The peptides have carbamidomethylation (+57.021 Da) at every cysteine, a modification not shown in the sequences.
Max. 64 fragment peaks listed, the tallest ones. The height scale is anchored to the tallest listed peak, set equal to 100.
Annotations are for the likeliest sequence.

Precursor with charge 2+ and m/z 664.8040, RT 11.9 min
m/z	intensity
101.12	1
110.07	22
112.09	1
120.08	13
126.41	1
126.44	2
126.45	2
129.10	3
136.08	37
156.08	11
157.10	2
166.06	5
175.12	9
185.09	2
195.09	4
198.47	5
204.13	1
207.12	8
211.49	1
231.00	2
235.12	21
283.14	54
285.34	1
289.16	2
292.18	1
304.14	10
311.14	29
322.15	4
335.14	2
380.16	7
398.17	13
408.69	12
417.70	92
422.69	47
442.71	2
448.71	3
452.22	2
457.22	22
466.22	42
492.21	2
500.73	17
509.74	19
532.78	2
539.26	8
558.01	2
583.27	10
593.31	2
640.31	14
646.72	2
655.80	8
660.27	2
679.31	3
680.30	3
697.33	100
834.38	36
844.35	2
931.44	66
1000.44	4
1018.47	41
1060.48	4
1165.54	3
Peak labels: 175.12 y1 +R; 289.16 y2 +N; 452.22 y3 +Y; 539.26 y4 +S; 640.31 y5 +T; 697.33 y6 +G; 834.38 y7 +H; 417.70 y7^2; 931.44 y8 +P; 466.22 y8^2; 1018.47 y9 +S; 509.74 y9^2; 1165.54 y10 +F; 583.27 y10^2; 311.14 b2 +YF; 398.17 b3 +S; 679.31 y6-H2O; 680.30 y6-NH3; 408.69 y7-H2O^2; 457.22 y8-H2O^2; 500.73 y9-H2O^2; 380.16 b3-H2O; 283.14 a2; 655.80 p-H2O^2; 157.10 internal-SP-CO; 185.09 internal-SP; 195.09 internal-HG; 207.12 internal-PH-CO; 235.12 internal-PH; 304.14 internal-SPH-H2O; 322.15 internal-SPH; 110.07 H immonium; 112.09 R-NH3 immonium; 120.08 F immonium; 136.08 Y immonium
Peptide call: YFSPHGTSYNR
Probability correct: 0.99
Molecular formula: C60H81N17O18
Share of listed intensity explained: 87%
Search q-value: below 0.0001
Protein match: Uncharacterized protein (SMACR_02177, A0A8S8ZV50)
Organism: Sordaria macrospora
Observed mass: 1327.593 Da

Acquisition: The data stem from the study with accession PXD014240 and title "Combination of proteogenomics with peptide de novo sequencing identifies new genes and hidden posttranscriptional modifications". This one is from Sordaria macrospora. Sample conditions: strain: R19027 (wild type); genotype: wild type; genome: PRJNA391581; material: mycelium; time: 7 days; medium: BMM liquid medium; method: trypsin digestion, pH 8. The protease here was trypsin.